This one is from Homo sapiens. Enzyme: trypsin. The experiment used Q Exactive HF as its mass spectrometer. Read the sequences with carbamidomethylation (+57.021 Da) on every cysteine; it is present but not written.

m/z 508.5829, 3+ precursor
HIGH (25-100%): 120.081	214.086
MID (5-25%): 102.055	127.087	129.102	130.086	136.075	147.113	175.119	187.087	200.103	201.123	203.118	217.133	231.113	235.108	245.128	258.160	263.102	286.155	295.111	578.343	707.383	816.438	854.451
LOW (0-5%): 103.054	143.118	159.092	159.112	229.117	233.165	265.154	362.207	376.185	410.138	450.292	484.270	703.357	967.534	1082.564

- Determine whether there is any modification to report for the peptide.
  Yes, it carries oxidation on M2 and deamidation on Q7.

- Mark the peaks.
  imm F (120.081), y1-H2O (129.102), y1-NH3 (130.086), y1 (147.113), internal DL-CO (201.123), y3-NH3^2 (217.133), internal DL (229.117), b2-CH4SO (231.113), internal FD-CO (235.108), internal FD (263.102), b2 (295.111), internal FDL (376.185), internal M(+15.99)FD (410.138), y7^2 (484.270), y4 (578.343), y5 (707.383), y6 (854.451), y7 (967.534), y8 (1082.564)

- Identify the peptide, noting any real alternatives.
  FM(+15.99)FDLFQ(+0.98)QFRK (95%)

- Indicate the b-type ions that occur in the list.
  b2.